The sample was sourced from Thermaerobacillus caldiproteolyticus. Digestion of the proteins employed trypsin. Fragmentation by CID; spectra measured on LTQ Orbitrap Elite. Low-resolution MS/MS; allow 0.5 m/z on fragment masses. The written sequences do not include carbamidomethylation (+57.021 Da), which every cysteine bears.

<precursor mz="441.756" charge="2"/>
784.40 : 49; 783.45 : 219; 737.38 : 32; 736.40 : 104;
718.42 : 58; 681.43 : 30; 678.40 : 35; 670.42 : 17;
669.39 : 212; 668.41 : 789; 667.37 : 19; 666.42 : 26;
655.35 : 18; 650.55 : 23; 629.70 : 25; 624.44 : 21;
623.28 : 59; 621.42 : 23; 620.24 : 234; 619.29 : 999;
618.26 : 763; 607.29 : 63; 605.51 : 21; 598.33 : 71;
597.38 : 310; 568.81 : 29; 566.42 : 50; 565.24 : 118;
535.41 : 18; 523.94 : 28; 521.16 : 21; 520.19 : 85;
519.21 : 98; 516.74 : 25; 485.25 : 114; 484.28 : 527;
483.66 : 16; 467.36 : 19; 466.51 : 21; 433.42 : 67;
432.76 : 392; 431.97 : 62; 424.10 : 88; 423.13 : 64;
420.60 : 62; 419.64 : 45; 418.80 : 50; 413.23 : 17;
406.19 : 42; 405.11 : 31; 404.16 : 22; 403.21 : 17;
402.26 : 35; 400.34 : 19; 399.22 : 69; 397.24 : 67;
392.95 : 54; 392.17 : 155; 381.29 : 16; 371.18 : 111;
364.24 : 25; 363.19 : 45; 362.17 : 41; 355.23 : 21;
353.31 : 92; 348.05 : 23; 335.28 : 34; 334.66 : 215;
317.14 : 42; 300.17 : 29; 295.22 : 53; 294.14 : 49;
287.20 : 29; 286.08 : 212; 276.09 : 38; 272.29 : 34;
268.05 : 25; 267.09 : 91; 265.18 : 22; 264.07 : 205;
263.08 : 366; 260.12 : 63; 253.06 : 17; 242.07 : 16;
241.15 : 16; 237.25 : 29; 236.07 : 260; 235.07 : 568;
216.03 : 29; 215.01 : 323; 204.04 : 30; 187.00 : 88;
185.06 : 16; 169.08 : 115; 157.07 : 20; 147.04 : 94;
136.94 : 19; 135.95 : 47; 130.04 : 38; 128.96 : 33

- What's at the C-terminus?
  K, that is, lysine.

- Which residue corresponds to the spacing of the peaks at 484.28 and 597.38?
  Observed difference: 113.10. Matching residue: leucine or isoleucine (L/I). Residue mass: 113.08.

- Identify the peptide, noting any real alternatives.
  1. VDAISHIK | firm

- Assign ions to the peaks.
  m/z 130.04: y1-NH3+
m/z 147.04: y1+
m/z 187.00: a2+
m/z 215.01: b2+
m/z 260.12: y2+
m/z 286.08: b3+
m/z 334.66: y6++
m/z 371.18: a4+
m/z 392.17: y7++
m/z 397.24: y3+
m/z 399.22: b4+
m/z 400.34: b4+ 13C
m/z 432.76: precursor-H2O++
m/z 484.28: y4+
m/z 485.25: y4+ 13C
m/z 597.38: y5+
m/z 598.33: y5+ 13C
m/z 623.28: b6+
m/z 624.44: b6+ 13C
m/z 668.41: y6+
m/z 669.39: y6+ 13C
m/z 718.42: b7-H2O+
m/z 736.40: b7+
m/z 737.38: b7+ 13C
m/z 783.45: y7+
m/z 784.40: y7+ 13C

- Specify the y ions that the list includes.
  y1, y2, y3, y4, y5, y6 and y7.

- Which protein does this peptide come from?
  Alpha-amylase (HNR31_001529, A0A7V9Z642), residues 198 to 205.

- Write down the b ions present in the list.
  b2, b3, b4, b6 and b7.

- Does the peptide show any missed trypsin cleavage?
  Missed cleavages: none.